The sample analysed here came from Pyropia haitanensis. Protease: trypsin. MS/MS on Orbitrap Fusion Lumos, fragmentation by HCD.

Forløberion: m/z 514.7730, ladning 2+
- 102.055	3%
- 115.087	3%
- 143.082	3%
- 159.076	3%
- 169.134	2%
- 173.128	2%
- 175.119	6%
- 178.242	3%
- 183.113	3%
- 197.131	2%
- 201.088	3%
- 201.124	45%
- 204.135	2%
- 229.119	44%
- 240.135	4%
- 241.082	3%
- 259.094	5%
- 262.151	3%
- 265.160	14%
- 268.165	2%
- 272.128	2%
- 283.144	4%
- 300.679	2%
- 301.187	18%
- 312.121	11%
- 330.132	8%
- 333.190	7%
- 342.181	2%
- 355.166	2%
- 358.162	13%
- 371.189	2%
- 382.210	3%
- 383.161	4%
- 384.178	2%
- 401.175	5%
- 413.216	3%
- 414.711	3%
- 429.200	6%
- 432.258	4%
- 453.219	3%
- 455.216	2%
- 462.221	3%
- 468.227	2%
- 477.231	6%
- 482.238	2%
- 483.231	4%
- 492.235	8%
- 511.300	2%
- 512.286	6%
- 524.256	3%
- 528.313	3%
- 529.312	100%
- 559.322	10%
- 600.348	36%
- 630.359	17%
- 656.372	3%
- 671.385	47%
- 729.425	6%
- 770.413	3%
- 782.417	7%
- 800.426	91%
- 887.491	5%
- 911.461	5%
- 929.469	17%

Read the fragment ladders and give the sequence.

Precursor neutral mass is 1027.531 Da (m/z 514.7730, charge state 2+).

y ions, from the C-terminus, starting at water plus a proton (19.018):
y1 175.119: +156.101 = R
y2 262.151: +87.032 = S
y3 333.190: +71.039 = A
y4 432.258: +99.068 = V
y5 529.312: +97.054 = P
y6 600.348: +71.036 = A
y7 671.385: +71.037 = A
y8 800.426: +129.041 = E
y9 929.469: +129.043 = E
MH+ exceeds the last y ion by 99.07, corresponding to V

We read the b series from the N-terminus, starting from a proton (1.007):
b2 229.119: +228.112 = perhaps D + L/I, or E + V, or M + P (order unknown)
b3 358.162: +129.043 = E
b4 429.200: +71.038 = A

The spectrum is assigned to VEEAAPVASR, calculated mass 1027.530 Da.

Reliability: almost certain
What each peak is:
102.055 imm. E
115.087 internal AA-CO
143.082 internal AA
159.076 internal AS
169.134 internal PV-CO
175.119 y1
197.131 internal PV
201.088 internal EA
201.124 a2
229.119 b2
240.135 internal AAP
241.082 internal EE-H2O
259.094 internal EE
262.151 y2
265.160 y5++
268.165 internal APV
300.679 y6++
312.121 internal EEA-H2O
330.132 internal EEA
333.190 y3
358.162 b3
429.200 b4
432.258 y4
511.300 y5-H2O
512.286 y5-NH3
529.312 y5
600.348 y6
671.385 y7
782.417 y8-H2O
800.426 y8
911.461 y9-H2O
929.469 y9